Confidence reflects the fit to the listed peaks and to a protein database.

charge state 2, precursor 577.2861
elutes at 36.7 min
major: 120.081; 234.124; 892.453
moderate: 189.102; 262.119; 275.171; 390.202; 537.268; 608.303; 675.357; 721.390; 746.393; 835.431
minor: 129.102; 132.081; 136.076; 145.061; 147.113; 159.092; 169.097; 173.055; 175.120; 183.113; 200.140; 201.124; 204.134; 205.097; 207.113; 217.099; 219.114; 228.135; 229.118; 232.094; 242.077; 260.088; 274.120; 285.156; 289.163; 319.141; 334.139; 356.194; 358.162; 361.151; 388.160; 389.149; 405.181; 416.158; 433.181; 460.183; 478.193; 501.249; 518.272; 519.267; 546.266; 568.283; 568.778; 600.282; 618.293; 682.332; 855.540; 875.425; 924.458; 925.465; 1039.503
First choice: [Carbamidomethyl]-GFGNIAFDAGK (low, 60%) / another sequence or form (low, 40%)
Measured neutral mass: 1152.558 Da
Fragment annotation: 120.08 [imm F], 129.10 [y1-H2O], 147.11 [y1], 200.14 [int NI-CO], 204.13 [y2], 205.10 [int FG], 219.11 [int AF], 228.14 [int NI], 234.12 [a2], 262.12 [b2], 275.17 [y3], 285.16 [int GNI], 319.14 [b3], 334.14 [int AFD], 356.19 [int GNIA], 390.20 [y4], 416.16 [b4-NH3], 433.18 [b4], 518.27 [a5], 537.27 [y5], 546.27 [b5], 568.28 [prec-H2O²⁺], 568.78 [prec-NH3²⁺], 600.28 [b6-NH3], 608.30 [y6], 721.39 [y7], 835.43 [y8], 875.43 [y9-NH3], 892.45 [y9]

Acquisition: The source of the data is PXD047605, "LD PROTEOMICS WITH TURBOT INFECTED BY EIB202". Origin (species): Scophthalmus maximus. Recorded for this sample: material: liver lipid droplets; time: 48 hours post-injection; treatment: PBS injection (control). The digesting enzyme was trypsin. Fragment spectra were generated by HCD and measured on Q Exactive HF.